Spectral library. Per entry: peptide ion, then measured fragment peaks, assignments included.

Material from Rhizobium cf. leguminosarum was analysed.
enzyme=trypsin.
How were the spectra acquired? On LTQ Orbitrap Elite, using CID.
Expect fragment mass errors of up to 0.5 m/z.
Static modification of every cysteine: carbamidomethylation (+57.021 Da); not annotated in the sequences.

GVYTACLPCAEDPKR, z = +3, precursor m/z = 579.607
274.94;32
283.90;34
319.97;76
320.96;19
330.90;19
376.01;18
393.01;20
400.02;29
402.96;49
414.12;23
421.08;52 = b4
421.96;19 = b4 13C
428.57;29
442.01;19
446.09;25
458.64;19
460.02;25
464.08;22
473.08;20
474.04;132
475.00;39
477.52;23
478.15;52
478.63;31
479.10;20
481.97;18
486.60;145 = y8 2+
487.55;24
492.11;52 = b5
493.88;19
499.42;19
508.17;19
515.11;19
521.43;392
521.73;325
526.35;19
526.69;21
527.49;1000
527.82;602 = y13 3+
528.85;22
529.19;28
542.27;26
543.22;87 = y9 2+
543.61;46
547.15;33
551.12;27
552.57;25
553.60;28
554.99;29
558.92;19
559.21;28
561.12;41
562.05;108
563.08;44
567.65;91
568.54;23
570.14;140
570.62;109
571.02;91
598.04;21
599.10;35
600.17;29
615.13;30
623.17;731 = y10 2+
623.60;394
624.11;136
652.17;24 = b6
653.13;23
658.68;426 = y11 2+
659.25;193
659.67;110
660.59;29
698.19;22
709.26;568 = y12 2+
709.68;397
714.25;26
715.13;20
747.21;46
754.20;34
755.22;32
756.26;30
758.20;23
759.32;26
759.86;23
765.21;25 = b7
781.77;152 = b14 2+ or y13-H2O 2+
782.20;110
782.77;47
790.77;507 = y13 2+
791.21;447
791.73;172
792.38;22
855.37;20
856.31;61
857.36;43
955.11;22
955.38;27
956.37;23
957.47;25
1044.31;19
Est. probability: 0.99